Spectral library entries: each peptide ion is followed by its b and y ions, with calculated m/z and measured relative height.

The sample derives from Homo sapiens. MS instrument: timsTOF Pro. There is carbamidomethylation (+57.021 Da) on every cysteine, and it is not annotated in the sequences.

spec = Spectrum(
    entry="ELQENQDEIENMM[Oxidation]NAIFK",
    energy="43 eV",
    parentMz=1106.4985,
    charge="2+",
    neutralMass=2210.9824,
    mz=[294.181, 371.193, 407.265, 500.235, 614.278, 739.381, 742.337, 857.364, 870.421, 984.464, 1099.490, 1113.507, 1226.591],
    intensity=[86, 94, 70, 35, 70, 51, 100, 56, 67, 29, 53, 9, 20],
    ion=["y2", "b3", "y3", "b4", "b5", "y6", "b6", "b7", "y7", "y8", "b9", "y9", "y10"]
)

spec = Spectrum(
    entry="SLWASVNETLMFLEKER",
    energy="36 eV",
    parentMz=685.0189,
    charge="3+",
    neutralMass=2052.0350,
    mz=[387.203, 411.229, 432.257, 561.299, 583.816, 674.383, 705.358, 754.893, 798.409, 821.452, 833.927, 926.967, 952.492, 1065.576, 1166.624, 1409.709],
    intensity=[61, 69, 53, 41, 52, 52, 47, 60, 100, 37, 59, 35, 24, 55, 46, 40],
    ion=["b3", "y6^2", "y3", "y4", "y9^2", "y5", "y11^2", "y12^2", "y13^2", "y6", "y14^2", "y15^2", "y7", "y8", "y9", "y11"]
)

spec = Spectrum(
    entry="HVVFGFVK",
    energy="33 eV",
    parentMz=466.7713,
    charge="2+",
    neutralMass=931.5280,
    mz=[393.250, 483.271, 540.293, 597.340, 696.408, 795.476],
    intensity=[46, 33, 100, 62, 57, 34],
    ion=["y3", "b4", "b5", "y5", "y6", "y7"]
)

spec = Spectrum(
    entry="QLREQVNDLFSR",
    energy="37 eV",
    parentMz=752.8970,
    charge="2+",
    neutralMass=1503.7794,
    mz=[398.251, 522.303, 754.421, 983.490, 1107.543, 1243.643, 1263.644],
    intensity=[100, 77, 78, 54, 86, 40, 10],
    ion=["b3", "y4", "b6", "b8", "y9", "b10", "y10"]
)

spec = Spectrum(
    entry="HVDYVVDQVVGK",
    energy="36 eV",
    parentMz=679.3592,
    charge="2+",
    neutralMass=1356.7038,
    mz=[237.135, 352.162, 515.225, 530.330, 614.293, 645.357, 713.362, 744.425, 828.389, 843.493, 956.447, 1006.557, 1055.516, 1121.584, 1154.584],
    intensity=[59, 78, 39, 100, 51, 84, 44, 31, 72, 41, 49, 63, 38, 45, 37],
    ion=["b2", "b3", "b4", "y5", "b5", "y6", "b6", "y7", "b7", "y8", "b8", "y9", "b9", "y10", "b10"]
)

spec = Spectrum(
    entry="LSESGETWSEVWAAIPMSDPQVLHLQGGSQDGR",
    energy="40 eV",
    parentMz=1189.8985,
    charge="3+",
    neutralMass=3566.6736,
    mz=[603.262, 704.310, 804.359, 961.463, 1018.005, 1054.502, 1182.082],
    intensity=[39, 46, 57, 55, 100, 94, 50],
    ion=["b6", "b7", "y8", "y18^2", "y19^2", "y10", "y22^2"]
)